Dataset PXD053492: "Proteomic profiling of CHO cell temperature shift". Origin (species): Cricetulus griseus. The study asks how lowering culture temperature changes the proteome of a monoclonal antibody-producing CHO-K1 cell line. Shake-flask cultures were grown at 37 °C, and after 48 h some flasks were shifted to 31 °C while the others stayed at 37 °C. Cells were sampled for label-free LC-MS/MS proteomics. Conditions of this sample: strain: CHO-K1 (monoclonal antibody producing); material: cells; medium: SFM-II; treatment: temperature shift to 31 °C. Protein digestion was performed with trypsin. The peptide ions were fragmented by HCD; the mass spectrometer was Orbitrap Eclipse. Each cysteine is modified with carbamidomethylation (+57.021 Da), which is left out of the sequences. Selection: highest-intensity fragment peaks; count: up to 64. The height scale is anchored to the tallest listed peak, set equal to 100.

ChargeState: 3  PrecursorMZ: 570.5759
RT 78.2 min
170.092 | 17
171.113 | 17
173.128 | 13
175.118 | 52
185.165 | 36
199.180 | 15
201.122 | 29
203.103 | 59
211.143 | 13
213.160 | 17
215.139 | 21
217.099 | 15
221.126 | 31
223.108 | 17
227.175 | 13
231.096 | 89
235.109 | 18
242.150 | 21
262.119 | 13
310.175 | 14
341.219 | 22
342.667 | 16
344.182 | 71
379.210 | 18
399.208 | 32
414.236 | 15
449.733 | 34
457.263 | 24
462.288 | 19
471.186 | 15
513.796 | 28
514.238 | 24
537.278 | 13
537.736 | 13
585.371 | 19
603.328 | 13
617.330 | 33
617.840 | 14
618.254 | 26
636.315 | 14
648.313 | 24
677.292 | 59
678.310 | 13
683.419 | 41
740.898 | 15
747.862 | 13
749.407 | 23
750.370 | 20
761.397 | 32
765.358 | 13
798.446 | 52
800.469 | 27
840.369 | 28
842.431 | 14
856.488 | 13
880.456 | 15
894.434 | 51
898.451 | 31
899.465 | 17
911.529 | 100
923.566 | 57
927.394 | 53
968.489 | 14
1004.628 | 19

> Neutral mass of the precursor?
First m/z − 1.00728, then × 3: 1708.706 Da.

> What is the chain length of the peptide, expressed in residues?
14 residues.

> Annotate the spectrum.
175.118 [y(1)], 399.208 [y(3)], 514.238 [y(4)], 677.292 [y(5)], 840.369 [y(6)], 927.394 [y(7)], 537.736 [y(8)++], 471.186 [b(5)-H2O], 618.254 [b(6)-H2O]

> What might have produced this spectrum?
QSASDFFSYYDSHR (firm)

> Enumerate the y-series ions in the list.
y1, y3, y4, y5, y6, y7 and y8.

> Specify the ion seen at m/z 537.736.
Peak m/z 537.736 -> y(8)++: the last 8 residues (FSYYDSHR), charge 2+.

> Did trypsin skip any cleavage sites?
Count: 0.